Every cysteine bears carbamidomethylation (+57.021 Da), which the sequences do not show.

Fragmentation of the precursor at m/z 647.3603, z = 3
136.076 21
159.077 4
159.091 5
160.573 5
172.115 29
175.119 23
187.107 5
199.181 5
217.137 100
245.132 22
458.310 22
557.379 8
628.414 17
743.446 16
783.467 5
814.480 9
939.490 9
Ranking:
* MIEPLRADSLADAVAVLR (confidence 90%)
Formula: C84H146N24O26S
Monoisotopic mass: 1939.0561 Da
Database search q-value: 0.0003
Measured neutral mass: 1939.059 Da
Ion assignments: a2 = 217.137, y1 = 175.119, y4 = 458.310, b2 = 245.132, y6 = 628.414, y7 = 743.446, y8 = 814.480, y5 = 557.379

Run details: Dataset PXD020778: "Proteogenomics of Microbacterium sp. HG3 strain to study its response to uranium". Taxonomy: Microbacterium sp. Conditions of this sample: strain: HG3. Digest: trypsin. Instrument: Q Exactive HF.